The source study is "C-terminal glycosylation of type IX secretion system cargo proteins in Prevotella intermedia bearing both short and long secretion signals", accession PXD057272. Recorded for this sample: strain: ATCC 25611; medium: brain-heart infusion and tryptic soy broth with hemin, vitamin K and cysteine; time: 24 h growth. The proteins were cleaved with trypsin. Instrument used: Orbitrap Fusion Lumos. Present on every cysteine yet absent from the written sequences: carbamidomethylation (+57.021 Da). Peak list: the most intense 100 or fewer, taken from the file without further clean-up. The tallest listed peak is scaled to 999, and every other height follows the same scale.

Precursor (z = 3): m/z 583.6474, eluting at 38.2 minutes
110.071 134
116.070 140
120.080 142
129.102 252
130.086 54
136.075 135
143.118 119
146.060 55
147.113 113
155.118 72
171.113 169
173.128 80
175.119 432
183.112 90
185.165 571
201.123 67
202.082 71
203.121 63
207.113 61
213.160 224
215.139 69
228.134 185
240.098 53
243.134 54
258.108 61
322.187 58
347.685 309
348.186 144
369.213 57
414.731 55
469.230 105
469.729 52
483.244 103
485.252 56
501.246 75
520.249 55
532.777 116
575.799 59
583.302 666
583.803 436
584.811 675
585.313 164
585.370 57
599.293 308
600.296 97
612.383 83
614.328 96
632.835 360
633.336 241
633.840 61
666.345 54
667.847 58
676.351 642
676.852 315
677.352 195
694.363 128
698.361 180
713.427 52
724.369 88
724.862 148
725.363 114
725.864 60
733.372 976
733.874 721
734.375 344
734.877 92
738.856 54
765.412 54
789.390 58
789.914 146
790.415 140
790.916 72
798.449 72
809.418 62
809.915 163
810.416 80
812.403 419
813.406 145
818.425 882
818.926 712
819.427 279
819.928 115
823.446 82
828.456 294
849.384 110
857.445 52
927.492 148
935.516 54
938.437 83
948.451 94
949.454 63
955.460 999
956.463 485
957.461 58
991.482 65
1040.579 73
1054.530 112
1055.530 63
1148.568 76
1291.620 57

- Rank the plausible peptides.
  - IGINSVTVVGDTRFDR (99%)

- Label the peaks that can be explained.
  y(1) 175.12, y(5) 694.36, y(5)(2+) 347.69, y(8)(2+) 483.24, y(9)(2+) 532.78, y(11)(2+) 632.84, y(12)(2+) 676.35, y(13)(2+) 733.37, y(14)(2+) 789.91, y(15)(2+) 818.43, b(2) 171.11, y(7)-NH3 849.38, y(8)-NH3 948.45, y(10)-NH3 1148.57, y(13)-H2O(2+) 724.37, y(13)-NH3(2+) 724.86, y(15)-H2O(2+) 809.42, y(15)-NH3(2+) 809.92, a(2) 143.12, int VT-CO 173.13, int VT-H2O 183.11, int VT 201.12, int NS 202.08, int IN 228.13, int DTRF 520.25, imm. F 120.08, y(5)(2+) M+1 348.19, y(11)(2+) M+1 633.34, y(11)(2+) M+2 633.84, y(12)(2+) M+1 676.85, y(12)(2+) M+2 677.35, y(13)-NH3(2+) M+1 725.36, y(13)-NH3(2+) M+2 725.86, y(13)(2+) M+1 733.87, y(13)(2+) M+2 734.38, y(13)(2+) M+3 734.88, y(14)(2+) M+1 790.42, y(14)(2+) M+2 790.92, y(15)-NH3(2+) M+1 810.42, y(15)(2+) M+1 818.93, y(15)(2+) M+2 819.43, y(15)(2+) M+3 819.93, y(8)-NH3 M+1 949.45

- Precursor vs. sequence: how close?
  Expected m/z 583.6478; deviation -0.8 ppm.